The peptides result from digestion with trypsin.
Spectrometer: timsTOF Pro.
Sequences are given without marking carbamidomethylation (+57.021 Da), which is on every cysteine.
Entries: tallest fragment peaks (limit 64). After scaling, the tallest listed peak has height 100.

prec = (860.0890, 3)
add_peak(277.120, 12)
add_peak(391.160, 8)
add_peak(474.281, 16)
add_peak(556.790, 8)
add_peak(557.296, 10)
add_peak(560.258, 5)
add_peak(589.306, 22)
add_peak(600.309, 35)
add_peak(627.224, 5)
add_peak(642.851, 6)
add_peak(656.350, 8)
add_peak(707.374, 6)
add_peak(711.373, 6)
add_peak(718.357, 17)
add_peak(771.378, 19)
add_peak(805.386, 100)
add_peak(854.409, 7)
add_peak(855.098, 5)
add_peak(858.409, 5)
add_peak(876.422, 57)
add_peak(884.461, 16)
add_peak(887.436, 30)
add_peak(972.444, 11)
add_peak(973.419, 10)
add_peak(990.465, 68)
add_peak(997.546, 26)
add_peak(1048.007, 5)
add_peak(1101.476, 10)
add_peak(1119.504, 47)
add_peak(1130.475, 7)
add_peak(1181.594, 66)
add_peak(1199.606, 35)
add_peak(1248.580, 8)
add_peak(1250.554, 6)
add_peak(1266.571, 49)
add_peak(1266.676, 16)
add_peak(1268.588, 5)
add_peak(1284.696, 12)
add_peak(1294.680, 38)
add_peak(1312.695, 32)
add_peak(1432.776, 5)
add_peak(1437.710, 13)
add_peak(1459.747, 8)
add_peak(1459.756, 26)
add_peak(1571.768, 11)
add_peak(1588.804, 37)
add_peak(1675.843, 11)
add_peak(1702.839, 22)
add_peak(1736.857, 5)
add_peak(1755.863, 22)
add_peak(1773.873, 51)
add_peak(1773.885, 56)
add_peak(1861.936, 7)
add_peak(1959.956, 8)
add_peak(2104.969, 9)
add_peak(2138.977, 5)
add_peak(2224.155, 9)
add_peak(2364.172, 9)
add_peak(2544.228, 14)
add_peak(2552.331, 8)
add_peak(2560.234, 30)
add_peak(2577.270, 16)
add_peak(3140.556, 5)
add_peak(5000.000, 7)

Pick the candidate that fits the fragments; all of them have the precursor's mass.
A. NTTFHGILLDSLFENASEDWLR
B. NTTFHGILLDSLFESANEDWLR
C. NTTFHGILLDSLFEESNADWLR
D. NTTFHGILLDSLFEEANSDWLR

(A)
b and y ions that find a matching peak: 22 for A, 18 for B, 16 for C and 16 for D.

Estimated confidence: fairly confident, 95%
Annotation:
* 277.120 = int(FE)
* 391.160 = int(FEN)
* 474.281 = y3
* 556.790 = b10^2
* 557.296 = b10^2 iso1
* 560.258 = y9^2
* 589.306 = y4
* 600.309 = b11^2
* 718.357 = y5
* 771.378 = b7
* 805.386 = y6
* 854.409 = p-NH3^3
* 858.409 = y7-H2O
* 876.422 = y7
* 884.461 = b8
* 887.436 = b16^2
* 972.444 = y8-H2O
* 990.465 = y8
* 997.546 = b9
* 1119.504 = y9
* 1181.594 = b11-H2O
* 1199.606 = b11
* 1248.580 = y10-H2O
* 1266.571 = y10
* 1284.696 = a12
* 1294.680 = b12-H2O
* 1312.695 = b12
* 1459.756 = b13
* 1571.768 = b14-NH3
* 1588.804 = b14
* 1702.839 = b15
* 1755.863 = b16-H2O
* 1773.885 = b16
* 1959.956 = y17-H2O
* 2104.969 = b19